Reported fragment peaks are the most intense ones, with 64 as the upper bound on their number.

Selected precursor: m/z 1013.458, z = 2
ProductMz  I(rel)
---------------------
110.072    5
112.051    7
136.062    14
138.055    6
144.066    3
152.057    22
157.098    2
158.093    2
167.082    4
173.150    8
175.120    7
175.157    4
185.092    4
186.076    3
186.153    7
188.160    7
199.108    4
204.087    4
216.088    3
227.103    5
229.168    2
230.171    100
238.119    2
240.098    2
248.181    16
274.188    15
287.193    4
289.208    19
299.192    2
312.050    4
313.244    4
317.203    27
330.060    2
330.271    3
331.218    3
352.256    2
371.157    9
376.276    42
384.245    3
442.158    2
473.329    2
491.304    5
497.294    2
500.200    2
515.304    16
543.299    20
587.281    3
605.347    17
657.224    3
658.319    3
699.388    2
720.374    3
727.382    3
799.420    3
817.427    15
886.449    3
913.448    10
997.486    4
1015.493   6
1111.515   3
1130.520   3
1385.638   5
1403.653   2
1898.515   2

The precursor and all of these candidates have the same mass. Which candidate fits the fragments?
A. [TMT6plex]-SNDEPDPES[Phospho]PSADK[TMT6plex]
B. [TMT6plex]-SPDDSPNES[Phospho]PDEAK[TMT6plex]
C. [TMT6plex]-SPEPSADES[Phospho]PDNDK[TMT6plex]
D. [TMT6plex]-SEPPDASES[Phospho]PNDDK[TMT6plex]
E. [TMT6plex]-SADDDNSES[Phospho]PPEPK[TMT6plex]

The answer is C, [TMT6plex]-SPEPSADES[Phospho]PDNDK[TMT6plex].

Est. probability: 0.99
Marked peaks:
230.171,tag ion
289.208,a1+
317.203,b1+
371.157,internal PSAD
376.276,y1+
442.158,internal PDND
491.304,y2+
500.200,internal PSADE
515.304,a3+
543.299,b3+
605.347,y3+
699.388,a5+
720.374,y4+
727.382,b5+
799.420,y5-H2O+
817.427,y5+
886.449,y6-H3PO4+
913.448,b7+
1015.493,y7-H3PO4+
1111.515,b9-H3PO4+
1130.520,y8-H3PO4+
1385.638,y11-H3PO4+